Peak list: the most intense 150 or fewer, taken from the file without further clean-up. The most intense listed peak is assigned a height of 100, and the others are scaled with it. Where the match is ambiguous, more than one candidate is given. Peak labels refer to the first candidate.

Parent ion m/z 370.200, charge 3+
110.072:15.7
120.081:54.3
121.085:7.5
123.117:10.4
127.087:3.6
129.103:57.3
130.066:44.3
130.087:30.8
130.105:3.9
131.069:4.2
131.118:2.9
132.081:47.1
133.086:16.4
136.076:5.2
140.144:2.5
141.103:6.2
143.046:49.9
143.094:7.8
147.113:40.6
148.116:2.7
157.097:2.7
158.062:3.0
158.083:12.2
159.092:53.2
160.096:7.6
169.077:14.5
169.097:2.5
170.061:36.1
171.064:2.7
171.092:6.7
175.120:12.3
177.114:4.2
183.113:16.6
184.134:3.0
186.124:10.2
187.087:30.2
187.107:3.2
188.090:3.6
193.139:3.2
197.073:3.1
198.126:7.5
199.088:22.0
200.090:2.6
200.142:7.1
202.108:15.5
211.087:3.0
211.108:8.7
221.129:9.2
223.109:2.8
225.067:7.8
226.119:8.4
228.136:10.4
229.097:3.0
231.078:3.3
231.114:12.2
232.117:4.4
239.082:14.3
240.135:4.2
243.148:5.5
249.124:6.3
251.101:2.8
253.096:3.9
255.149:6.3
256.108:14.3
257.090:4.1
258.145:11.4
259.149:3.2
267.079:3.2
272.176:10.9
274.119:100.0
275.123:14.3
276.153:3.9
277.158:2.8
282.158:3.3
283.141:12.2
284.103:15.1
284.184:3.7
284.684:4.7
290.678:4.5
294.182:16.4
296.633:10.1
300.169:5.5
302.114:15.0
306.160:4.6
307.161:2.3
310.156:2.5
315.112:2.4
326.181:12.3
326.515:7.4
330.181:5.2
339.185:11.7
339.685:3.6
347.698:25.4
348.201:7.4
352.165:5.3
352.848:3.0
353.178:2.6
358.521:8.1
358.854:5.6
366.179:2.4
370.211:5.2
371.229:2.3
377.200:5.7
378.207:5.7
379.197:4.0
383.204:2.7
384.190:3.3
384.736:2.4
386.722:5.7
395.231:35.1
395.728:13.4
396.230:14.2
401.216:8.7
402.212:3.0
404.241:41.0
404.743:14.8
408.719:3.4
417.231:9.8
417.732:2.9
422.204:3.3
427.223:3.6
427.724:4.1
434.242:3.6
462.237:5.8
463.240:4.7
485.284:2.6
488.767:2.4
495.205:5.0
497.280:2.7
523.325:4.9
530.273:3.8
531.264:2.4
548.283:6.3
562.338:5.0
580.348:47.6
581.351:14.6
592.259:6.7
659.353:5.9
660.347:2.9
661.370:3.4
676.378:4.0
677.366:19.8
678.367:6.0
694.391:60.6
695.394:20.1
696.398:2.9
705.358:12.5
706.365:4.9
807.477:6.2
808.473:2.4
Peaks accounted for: 147.113: y(1) | 294.182: y(2) | 395.231: y(3) | 523.325: y(4) | 580.348: y(5) | 290.678: y(5)^2+ | 694.391: y(6) | 347.698: y(6)^2+ | 807.477: y(7) | 404.241: y(7)^2+ | 497.280: y(8)^2+ | 302.114: b(2) | 129.103: y(1)-H2O | 130.087: y(1)-NH3 | 562.338: y(5)-H2O | 676.378: y(6)-H2O | 677.366: y(6)-NH3 | 339.185: y(6)-NH3^2+ | 488.767: y(8)-NH3^2+ | 284.103: b(2)-H2O | 274.119: a(2) | 186.124: internal-GK | 200.142: internal-LN-CO | 221.129: internal-TF-CO | 228.136: internal-LN | 231.114: internal-TF-H2O | 249.124: internal-TF | 300.169: internal-NGK | 401.216: internal-NGKT | 434.242: internal-GKTF | 120.081: Imm-F | 159.092: Imm-W | 121.085: Imm-F M+1 | 130.105: y(1)-H2O M+1 | 148.116: y(1) M+1 | 160.096: Imm-W M+1 | 232.117: internal-TF-H2O M+1 | 275.123: a(2) M+1 | 339.685: y(6)-NH3^2+ M+1 | 348.201: y(6)^2+ M+1 | 396.230: y(3) M+1 | 404.743: y(7)^2+ M+1 | 581.351: y(5) M+1 | 678.367: y(6)-NH3 M+1 | 695.394: y(6) M+1 | 696.398: y(6) M+2 | 808.473: y(7) M+1
Putative peptide: DWLNGKTFK (prob. 99%)
Mods: none; Formula: C52H77N13O14; Cleavages seen: 8 of 8; Precursor neutral mass: 1107.578 Da

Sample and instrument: Species: Homo sapiens. Protease: trypsin. Mass spectrometer: Q Exactive. Fragmentation method: HCD.